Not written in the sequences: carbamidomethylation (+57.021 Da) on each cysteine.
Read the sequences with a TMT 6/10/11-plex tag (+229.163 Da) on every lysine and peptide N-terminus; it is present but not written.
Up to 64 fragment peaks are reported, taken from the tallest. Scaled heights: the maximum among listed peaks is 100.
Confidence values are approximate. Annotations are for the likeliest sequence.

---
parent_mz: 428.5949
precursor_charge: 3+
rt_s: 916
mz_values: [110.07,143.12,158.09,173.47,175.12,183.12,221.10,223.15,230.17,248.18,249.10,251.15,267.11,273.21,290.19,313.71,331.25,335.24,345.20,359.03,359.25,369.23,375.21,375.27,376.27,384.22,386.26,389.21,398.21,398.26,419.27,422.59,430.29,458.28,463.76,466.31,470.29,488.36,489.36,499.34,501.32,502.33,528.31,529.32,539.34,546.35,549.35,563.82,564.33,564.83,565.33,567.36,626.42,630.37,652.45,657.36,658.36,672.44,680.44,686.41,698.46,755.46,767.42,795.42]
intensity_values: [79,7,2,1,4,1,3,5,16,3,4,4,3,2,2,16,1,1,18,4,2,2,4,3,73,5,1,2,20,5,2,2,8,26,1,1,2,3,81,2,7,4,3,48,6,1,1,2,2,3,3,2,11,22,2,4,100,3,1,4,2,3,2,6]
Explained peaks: 658.36 [b4]; 489.36 [y2]; 110.07 [imm H]; 376.27 [y1]; 529.32 [b3]; 458.28 [b2]; 630.37 [a4]; 398.21 [b5²⁺]; 345.20 [b1]; 230.17 [tag ion]; 313.71 [y3²⁺]; 626.42 [y3]; 430.29 [a2]; 501.32 [a3]; 795.42 [b5]; 223.15 [internal HL-CO]; 251.15 [internal HL]; 249.10 [internal EH-H2O]; 267.11 [internal EH]; 755.46 [y4]; 767.42 [a5]; 422.59 [p-H2O³⁺]; 470.29 [y6²⁺]; 389.21 [b5-H2O²⁺]; 359.25 [y1-NH3]; 369.23 [y4-H2O²⁺]
Peptide: DLAEHLK
Confidence in the match: 99%
Modifications: only the fixed ones
Elemental formula: C52[13C]8H100N12[15N]2O16
Theoretical neutral mass: 1282.7651 Da
Bonds covered: 6 of 6
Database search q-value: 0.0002
Taxon: Chaetomium thermophilum
Neutral mass: 1282.763 Da

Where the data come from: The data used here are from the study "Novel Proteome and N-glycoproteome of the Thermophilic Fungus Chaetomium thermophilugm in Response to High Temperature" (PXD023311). Material from Thermochaetoides thermophila was analysed. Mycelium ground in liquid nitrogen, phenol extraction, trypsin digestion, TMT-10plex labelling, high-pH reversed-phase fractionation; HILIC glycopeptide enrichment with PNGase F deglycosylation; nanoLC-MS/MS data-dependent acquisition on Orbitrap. Sample details: strain: CGMCC 3.17990; material: mycelium; medium: CCM medium; time: 3 days growth; temperature: 30, 50 and 55 °C mixed in one TMT set; fraction: 15. Enzyme used for proteolysis: trypsin. Instrument = Q Exactive Plus; fragmentation = HCD.